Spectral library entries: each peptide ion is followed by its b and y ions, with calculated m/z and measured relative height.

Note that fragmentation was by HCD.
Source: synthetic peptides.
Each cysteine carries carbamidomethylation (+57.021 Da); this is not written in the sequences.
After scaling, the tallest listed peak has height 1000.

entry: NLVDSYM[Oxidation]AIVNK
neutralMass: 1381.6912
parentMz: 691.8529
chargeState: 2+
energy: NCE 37
productMz: [147.113,228.134,261.156,327.203,360.224,442.230,473.308,544.345,691.381,854.444,941.476,1056.503,1155.571]
RelativeIntensity: [350,1000,571,403,521,21,221,198,842,41,75,146,88]
label: ["y1","b2","y2","b3","y3","b4","y4","y5","y6","y7","y8","y9","y10"]

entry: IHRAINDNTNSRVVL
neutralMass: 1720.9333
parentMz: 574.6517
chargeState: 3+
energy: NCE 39
productMz: [132.102,204.129,231.170,239.648,251.150,296.190,353.211,407.251,410.725,467.746,478.288,486.340,573.372,591.373,687.415,696.858,705.415,736.402,746.392,788.462,804.932,820.442,902.505,934.485,1017.532]
RelativeIntensity: [438,202,173,213,377,154,258,283,398,136,399,94,772,184,1000,516,255,221,102,494,329,479,294,150,138]
label: ["y1","b3^2","y2","b4^2","b2","b5^2","b6^2","b3","b7^2","b8^2","b4","y4","y5","b5","y6","b12^2","b6","y13^2","b13^2","y7","y14^2","b7","y8","b8","y9"]

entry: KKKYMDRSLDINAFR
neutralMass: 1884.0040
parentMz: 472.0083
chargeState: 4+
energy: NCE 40
productMz: [129.102,175.119,257.197,322.187,368.193,385.292,393.224,422.561,507.267,546.301,620.352,633.337,669.335,689.879,735.378]
RelativeIntensity: [1000,719,144,304,37,25,494,72,475,29,46,290,21,31,32]
label: ["b2^2","y1","b2","y2","y6^2","b3","y3","b10^3","y4","y9^2","y5","b10^2","y11^2","b11^2","y6"]

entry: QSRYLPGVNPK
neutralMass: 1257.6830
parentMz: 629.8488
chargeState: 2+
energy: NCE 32
productMz: [147.113,216.098,244.166,324.677,358.208,372.199,373.203,401.714,451.248,457.277,508.270,514.298,522.303,535.262,556.796,565.819,611.351,648.346,724.435,745.399,802.421,887.499,901.489,1015.532]
RelativeIntensity: [141,7,1000,5,187,41,14,33,43,14,30,22,5,33,12,9,182,251,22,13,181,29,375,774]
label: ["y1","b2","y2","b5^2","y3","b3","b6^2","b7^2","b8^2","y4","b9^2","y5","y9^2","b4","b10^2","y10^2","y6","b5","y7","b6","b7","y8","b8","b9"]

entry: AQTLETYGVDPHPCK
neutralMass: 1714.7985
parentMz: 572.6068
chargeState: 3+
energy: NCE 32
productMz: [147.113,200.103,271.131,301.151,307.143,319.658,377.171,404.196,414.235,426.705,455.216,536.748,541.255,587.271,638.308,644.325,651.793,708.335,753.335,758.859,852.403,909.425,1072.488,1173.536,1175.558,1302.578]
RelativeIntensity: [71,599,48,172,75,476,36,896,17,18,102,118,90,110,1000,11,78,36,182,53,63,409,189,142,34,85]
label: ["y1","b2","y4^2","b3","y2","y5^2","y6^2","y3","b4","y7^2","y8^2","y9^2","y4","y10^2","y5","b6","y11^2","y12^2","y6","y13^2","y7","y8","y9","y10","b11","y11"]

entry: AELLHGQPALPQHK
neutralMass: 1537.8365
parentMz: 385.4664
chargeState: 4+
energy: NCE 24
productMz: [147.113,201.087,255.145,284.172,311.687,314.171,371.537,375.201,395.732,409.232,412.230,423.727,446.926,459.246,488.272,489.940,509.283,556.802,622.367,693.404,749.394,790.457,846.447]
RelativeIntensity: [140,214,246,219,20,15,46,208,118,59,52,197,98,55,16,21,1000,113,187,64,150,58,73]
label: ["y1","b2","y4^2","y2","y5^2","b3","y10^3","b7^2","y7^2","y11^3","y3","b8^2","y12^3","b9^2","y9^2","y13^3","y4","y10^2","y5","y6","b7","y7","b8"]

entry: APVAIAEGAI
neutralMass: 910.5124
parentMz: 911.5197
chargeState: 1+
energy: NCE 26
productMz: [132.102,169.097,203.139,260.160,268.166,339.203,389.203,452.287,460.240,523.324,573.324,644.361,652.366,709.388,743.430,780.425,840.483]
RelativeIntensity: [8,30,6,16,294,705,52,1000,84,682,123,97,693,545,8,844,28]
label: ["y1","b2","y2","y3","b3","b4","y4","b5","y5","b6","y6","y7","b7","b8","y8","b9","y9"]

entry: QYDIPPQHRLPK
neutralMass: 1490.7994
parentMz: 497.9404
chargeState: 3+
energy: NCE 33
productMz: [147.113,244.166,325.708,357.250,407.156,438.264,486.791,513.351,543.333,600.846,650.410,778.468,875.521,972.574]
RelativeIntensity: [134,94,27,14,18,242,1000,20,33,55,117,69,158,39]
label: ["y1","y2","y5^2","y3","b3","y7^2","y8^2","y4","y9^2","y10^2","y5","y6","y7","y8"]

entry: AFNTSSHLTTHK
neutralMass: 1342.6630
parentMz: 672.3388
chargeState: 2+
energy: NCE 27
productMz: [147.113,219.113,284.172,333.156,385.219,434.203,486.267,506.265,563.286,599.286,636.820,736.410,823.442,858.410,910.474,959.458,1011.522,1060.506,1125.565]
RelativeIntensity: [122,234,123,100,100,195,239,93,1000,93,319,114,479,84,521,106,252,85,405]
label: ["y1","b2","y2","b3","y3","b4","y4","y9^2","y10^2","b11^2","y11^2","y6","y7","b8","y8","b9","y9","b10","y10"]

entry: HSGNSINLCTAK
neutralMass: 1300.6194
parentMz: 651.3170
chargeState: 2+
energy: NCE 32
productMz: [147.113,218.150,225.098,282.120,298.643,319.198,355.664,396.163,412.206,479.228,483.195,492.222,578.264,592.312,596.279,706.355,710.322,819.439,823.406,906.471,983.436,1020.514,1077.536,1084.484,1155.521,1164.568]
RelativeIntensity: [295,282,991,51,79,264,109,93,190,434,132,9,151,202,128,346,409,130,283,172,149,122,816,76,126,1000]
label: ["y1","y2","b2","b3","b6^2","y3","b7^2","b4","b8^2","y4","b5","b9^2","b11^2","y5","b6","y6","b7","y7","b8","y8","b9","y9","y10","b10","b11","y11"]

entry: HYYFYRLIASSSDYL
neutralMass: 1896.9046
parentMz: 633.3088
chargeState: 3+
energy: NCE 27
productMz: [132.102,295.165,301.130,464.193,522.259,578.801,614.319,657.835,701.351,744.867,802.381,883.912,1156.594,1603.754]
RelativeIntensity: [284,98,163,16,17,74,126,111,57,30,1000,137,22,22]
label: ["y1","y2","b2","b3","b7^2","b8^2","b9^2","b10^2","b11^2","b12^2","b13^2","b14^2","b8","b13"]

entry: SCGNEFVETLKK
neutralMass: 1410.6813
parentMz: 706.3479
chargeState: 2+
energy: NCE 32
productMz: [147.113,248.070,275.208,305.091,388.292,419.134,489.340,548.177,554.306,582.817,618.382,662.832,695.245,717.451,794.314,864.519,923.356,993.562,1024.404,1107.604,1137.488,1164.626]
RelativeIntensity: [233,723,339,133,144,119,396,160,19,100,456,216,46,429,23,599,13,275,14,213,15,1000]
label: ["y1","b2","y2","b3","y3","b4","y4","b5","y9^2","y10^2","y5","y11^2","b6","y6","b7","y7","b8","y8","b9","y9","b10","y10"]

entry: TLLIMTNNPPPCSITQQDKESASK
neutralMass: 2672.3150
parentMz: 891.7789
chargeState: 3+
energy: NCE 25
productMz: [215.139,234.145,328.223,392.214,441.307,572.348,649.352,789.875,838.401,886.928,892.437,901.481,943.949,1000.971,1051.495,1117.015,1121.543,1173.557,1230.099]
RelativeIntensity: [172,16,259,14,80,21,17,38,159,847,1000,35,114,99,139,173,20,64,28]
label: ["b2","y2","b3","y4","b4","b5","y6","y14^2","y15^2","y16^2","y8","b8","y17^2","y18^2","y19^2","y20^2","y10","y21^2","y22^2"]